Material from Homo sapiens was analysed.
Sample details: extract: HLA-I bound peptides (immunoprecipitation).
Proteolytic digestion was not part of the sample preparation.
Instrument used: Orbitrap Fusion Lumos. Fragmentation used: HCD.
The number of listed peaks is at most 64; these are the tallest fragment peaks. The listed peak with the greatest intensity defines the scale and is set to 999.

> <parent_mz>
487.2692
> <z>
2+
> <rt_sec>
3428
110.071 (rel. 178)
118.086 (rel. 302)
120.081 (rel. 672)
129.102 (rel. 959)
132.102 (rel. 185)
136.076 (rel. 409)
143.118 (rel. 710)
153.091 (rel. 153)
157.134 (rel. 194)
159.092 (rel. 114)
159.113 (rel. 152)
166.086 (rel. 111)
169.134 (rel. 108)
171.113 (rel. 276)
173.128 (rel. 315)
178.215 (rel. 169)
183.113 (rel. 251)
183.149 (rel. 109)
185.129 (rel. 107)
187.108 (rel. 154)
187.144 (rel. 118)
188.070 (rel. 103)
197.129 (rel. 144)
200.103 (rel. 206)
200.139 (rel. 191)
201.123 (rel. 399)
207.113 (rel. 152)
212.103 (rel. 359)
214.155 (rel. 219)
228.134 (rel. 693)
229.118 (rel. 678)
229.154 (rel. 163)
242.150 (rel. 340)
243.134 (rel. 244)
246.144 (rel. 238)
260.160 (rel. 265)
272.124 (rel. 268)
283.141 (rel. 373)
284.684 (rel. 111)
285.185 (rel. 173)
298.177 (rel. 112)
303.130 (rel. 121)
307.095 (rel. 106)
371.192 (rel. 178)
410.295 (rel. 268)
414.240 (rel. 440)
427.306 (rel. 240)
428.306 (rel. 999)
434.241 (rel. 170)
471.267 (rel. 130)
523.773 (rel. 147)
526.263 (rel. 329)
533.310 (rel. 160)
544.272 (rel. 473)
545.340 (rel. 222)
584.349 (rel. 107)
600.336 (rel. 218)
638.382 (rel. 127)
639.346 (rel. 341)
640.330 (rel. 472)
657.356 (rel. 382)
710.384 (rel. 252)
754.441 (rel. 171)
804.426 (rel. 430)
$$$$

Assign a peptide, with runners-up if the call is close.
QLTSNLAQV [probable] or QIKETGANL [outside chance]
More than one peptide fits the precursor and some of the fragments.

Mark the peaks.
  228.134 y2-H2O
  229.118 y2-NH3
  544.272 b5
  640.330 b6-NH3
  657.356 b6
  639.346 b6-H2O
  242.150 b2
  526.263 b5-H2O
  118.086 y1
  710.384 b7-H2O
  246.144 y2
  214.155 a2
  303.130 int TSN

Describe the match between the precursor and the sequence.
The m/z should be 487.2693 in theory, so the error is -0.2 ppm.

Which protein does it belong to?
Zinc finger and BTB domain-containing protein 2 (ZBTB2, Q8N680), residues 179 to 187.

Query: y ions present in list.
y1 and y2.